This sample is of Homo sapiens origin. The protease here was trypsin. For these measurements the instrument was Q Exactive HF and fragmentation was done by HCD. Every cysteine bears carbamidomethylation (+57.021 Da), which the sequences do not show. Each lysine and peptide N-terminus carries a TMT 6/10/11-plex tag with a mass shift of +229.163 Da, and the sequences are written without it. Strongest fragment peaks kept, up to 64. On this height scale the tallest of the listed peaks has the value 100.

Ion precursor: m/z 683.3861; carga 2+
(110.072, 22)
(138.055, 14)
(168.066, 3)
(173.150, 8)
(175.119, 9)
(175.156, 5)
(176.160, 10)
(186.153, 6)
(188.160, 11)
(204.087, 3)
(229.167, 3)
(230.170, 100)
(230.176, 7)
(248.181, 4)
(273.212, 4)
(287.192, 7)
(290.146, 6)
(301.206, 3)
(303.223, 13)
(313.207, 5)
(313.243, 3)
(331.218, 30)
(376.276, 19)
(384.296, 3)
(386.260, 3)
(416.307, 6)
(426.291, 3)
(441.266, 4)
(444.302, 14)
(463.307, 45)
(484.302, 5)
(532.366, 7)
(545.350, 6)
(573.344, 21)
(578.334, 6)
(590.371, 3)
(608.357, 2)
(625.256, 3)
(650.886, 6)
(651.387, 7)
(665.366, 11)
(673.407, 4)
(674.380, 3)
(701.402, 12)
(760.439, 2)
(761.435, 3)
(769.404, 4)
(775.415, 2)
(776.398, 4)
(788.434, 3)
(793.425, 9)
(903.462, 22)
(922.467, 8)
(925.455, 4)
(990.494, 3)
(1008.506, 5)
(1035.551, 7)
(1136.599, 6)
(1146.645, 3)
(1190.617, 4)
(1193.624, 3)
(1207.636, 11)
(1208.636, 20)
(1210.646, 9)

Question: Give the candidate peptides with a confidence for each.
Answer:
1. TLEQSN(deam)SK, probability 99%

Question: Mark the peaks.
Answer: intact tag at 230.170, y2 at 463.307, b1 at 331.218, b6 at 903.462, b3 at 573.344, y1 at 376.276, b2 at 444.302, a1 at 303.223, b4 at 701.402, y4 at 665.366, y5 at 793.425, y6 at 922.467, y7 at 1035.551, a3 at 545.350, y3 at 578.334, a2 at 416.307, y5-NH3 at 776.398, a4 at 673.407, b7 at 990.494, b2-H2O at 426.291, precursor-H2O(2+) at 674.380, b5 at 788.434, y5-H2O at 775.415, a5 at 760.439

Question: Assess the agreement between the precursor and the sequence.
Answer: The theoretical value, m/z 683.3849, yields a relative error of +1.7 ppm.